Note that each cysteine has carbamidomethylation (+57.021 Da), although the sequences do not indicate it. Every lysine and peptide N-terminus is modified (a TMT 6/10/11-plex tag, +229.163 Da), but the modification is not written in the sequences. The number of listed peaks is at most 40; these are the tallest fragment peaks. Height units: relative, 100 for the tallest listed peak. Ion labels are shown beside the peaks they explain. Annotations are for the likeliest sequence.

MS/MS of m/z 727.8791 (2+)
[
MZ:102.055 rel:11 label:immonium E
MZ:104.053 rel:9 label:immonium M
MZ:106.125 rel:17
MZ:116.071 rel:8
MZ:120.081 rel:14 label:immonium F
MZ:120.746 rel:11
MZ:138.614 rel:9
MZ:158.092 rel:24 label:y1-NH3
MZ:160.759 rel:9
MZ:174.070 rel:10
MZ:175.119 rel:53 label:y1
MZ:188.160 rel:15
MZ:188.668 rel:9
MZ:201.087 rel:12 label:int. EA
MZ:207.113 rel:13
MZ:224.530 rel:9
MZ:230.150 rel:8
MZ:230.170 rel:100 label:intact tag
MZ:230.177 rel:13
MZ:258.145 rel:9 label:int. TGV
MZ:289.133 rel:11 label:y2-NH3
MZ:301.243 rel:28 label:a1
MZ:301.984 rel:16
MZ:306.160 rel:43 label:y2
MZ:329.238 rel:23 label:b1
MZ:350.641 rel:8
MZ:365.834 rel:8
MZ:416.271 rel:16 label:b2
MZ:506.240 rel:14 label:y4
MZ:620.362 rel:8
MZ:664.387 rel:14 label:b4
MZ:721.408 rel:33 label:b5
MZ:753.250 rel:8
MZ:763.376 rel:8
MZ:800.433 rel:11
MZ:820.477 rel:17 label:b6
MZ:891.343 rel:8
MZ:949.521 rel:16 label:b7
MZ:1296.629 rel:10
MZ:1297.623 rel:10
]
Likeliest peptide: VSFTGVEAEMR, confident
Modifications: only the fixed ones; Molecular formula: C60[13C]4H104N15[15N]O20S; Monoisotopic mass: 1453.7438 Da; Matched intensity: 67%; Bond coverage: 8 of 10; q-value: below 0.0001; Precursor neutral mass: 1453.744 Da; Order not shown by the fragments: F3-T4, A8-E9

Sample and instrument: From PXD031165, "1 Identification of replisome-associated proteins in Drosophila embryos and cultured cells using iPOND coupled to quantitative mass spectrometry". The sample comes from Drosophila melanogaster. Recorded for this sample: material: whole embryos; time: 3-5 h after egg laying (post-MZT); extract: iPOND streptavidin pull-down of EdU-labelled nascent chromatin; multiplexed conditions: EdU pulse and thymidine chase replicates. Digest: trypsin. Which fragmentation method? HCD.